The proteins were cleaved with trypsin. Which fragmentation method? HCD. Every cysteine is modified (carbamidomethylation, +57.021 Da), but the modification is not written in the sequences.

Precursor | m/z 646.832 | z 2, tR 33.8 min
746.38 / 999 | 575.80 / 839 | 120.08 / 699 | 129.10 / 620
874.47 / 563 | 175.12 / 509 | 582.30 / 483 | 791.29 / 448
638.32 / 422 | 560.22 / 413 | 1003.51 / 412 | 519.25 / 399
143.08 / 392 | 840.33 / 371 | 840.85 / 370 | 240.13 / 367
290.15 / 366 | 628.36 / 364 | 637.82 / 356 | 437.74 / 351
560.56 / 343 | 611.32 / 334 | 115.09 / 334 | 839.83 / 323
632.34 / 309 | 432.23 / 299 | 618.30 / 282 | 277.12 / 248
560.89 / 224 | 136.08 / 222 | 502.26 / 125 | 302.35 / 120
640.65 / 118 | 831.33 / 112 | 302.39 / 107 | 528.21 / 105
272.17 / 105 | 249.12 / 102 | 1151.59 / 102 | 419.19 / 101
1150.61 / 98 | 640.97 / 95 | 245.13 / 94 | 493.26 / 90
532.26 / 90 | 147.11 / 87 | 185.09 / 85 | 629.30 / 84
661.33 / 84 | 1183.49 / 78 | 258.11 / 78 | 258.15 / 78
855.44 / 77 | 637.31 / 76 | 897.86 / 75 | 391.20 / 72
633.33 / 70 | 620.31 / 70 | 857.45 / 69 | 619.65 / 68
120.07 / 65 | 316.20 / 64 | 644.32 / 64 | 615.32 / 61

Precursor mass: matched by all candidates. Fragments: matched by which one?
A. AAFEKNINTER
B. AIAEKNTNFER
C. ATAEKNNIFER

The answer is A. Counting the matched b and y ions gives 14 for A, 3 for B and 3 for C.

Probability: 0.99
What each peak is:
- y1, 175.12
- y4, 519.25
- y5, 632.34
- y6, 746.38
- y7, 874.47
- y7++, 437.74
- y8, 1003.51
- y8++, 502.26
- y9++, 575.80
- y10++, 611.32
- b2, 143.08
- b3, 290.15
- b4, 419.19
- b6, 661.33
- y7-NH3, 857.45
- y8-H2O++, 493.26
- a2, 115.09
- prec-H2O++, 637.82
- prec-NH3++, 638.32
- int(EK-H2O), 240.13
- int(FE-CO), 249.12
- int(EK), 258.15
- int(FE), 277.12
- Imm-F, 120.08